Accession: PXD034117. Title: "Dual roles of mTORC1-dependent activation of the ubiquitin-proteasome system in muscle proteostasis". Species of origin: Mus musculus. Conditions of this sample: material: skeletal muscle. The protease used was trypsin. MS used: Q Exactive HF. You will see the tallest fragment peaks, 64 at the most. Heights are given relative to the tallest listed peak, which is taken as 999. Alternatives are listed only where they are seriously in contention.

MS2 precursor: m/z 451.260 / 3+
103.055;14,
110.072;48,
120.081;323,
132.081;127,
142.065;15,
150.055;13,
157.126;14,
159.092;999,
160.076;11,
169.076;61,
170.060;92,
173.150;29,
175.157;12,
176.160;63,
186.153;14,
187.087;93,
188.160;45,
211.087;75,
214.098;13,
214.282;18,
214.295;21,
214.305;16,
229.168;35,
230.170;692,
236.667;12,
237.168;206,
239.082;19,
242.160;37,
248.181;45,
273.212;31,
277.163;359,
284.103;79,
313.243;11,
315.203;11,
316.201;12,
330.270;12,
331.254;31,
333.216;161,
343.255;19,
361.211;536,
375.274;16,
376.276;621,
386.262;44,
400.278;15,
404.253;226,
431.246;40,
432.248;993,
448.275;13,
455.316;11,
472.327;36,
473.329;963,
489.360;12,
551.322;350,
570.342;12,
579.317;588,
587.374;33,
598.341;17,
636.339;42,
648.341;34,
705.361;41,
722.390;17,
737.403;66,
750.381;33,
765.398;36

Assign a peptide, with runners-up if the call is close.
(tmt)-MAFWNPK(tmt)
Confidence: 99%

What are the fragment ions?
376.276 (y1) | 473.329 (y2) | 237.168 (y2++) | 587.374 (y3) | 361.211 (b1) | 432.248 (b2) | 579.317 (b3) | 765.398 (b4) | 455.316 (y2-H2O) | 570.342 (y3-NH3) | 333.216 (a1) | 404.253 (a2) | 551.322 (a3) | 737.403 (a4) | 120.081 (imm F) | 159.092 (imm W) | 230.170 (tag ion)

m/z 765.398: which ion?
m/z 765.398, ion b4, the first 4 residues (MAFW), charge 1+.